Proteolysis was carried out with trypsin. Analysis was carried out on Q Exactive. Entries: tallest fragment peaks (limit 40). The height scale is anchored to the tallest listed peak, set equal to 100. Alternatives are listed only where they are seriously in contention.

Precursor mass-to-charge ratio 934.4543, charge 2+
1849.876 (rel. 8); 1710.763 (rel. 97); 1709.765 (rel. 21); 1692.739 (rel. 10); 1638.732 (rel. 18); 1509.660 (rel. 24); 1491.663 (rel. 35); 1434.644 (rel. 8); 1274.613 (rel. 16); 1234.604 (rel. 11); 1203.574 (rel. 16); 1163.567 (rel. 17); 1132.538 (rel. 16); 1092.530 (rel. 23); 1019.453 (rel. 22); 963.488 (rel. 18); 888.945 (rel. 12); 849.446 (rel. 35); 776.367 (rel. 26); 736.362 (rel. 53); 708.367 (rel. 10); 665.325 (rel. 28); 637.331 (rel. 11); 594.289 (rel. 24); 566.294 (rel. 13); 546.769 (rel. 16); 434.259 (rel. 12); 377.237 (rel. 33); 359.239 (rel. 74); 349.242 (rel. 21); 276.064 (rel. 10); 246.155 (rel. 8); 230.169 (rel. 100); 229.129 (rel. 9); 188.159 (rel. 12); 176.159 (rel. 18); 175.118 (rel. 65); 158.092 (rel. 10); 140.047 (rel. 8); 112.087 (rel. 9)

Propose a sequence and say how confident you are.
(tmt)-FGC(cam)AAINEAAC(cam)DLAR
Est. probability: 0.99

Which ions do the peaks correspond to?
y1: 175.118
y2: 246.155
y3: 359.239
y7: 776.367
y9: 1019.453
y10: 1132.538
y11: 1203.574
y12: 1274.613
y13: 1434.644
y14: 1491.663
b1: 377.237
b2: 434.259
b3: 594.289
b4: 665.325
b5: 736.362
b6: 849.446
b7: 963.488
b8: 1092.530
b9: 1163.567
b10: 1234.604
b12: 1509.660
y1-NH3: 158.092
y2-NH3: 229.129
a1: 349.242
a3: 566.294
a4: 637.331
a5: 708.367
internal C(cam)D: 276.064
imm R-NH3: 112.087
intact tag: 230.169

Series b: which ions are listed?
b1, b2, b3, b4, b5, b6, b7, b8, b9, b10 and b12.

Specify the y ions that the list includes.
y1, y2, y3, y7, y9, y10, y11, y12, y13 and y14.

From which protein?
Hcy-binding domain-containing protein (NEMVEDRAFT_v1g236455, A7RLS1), residues 88 to 102.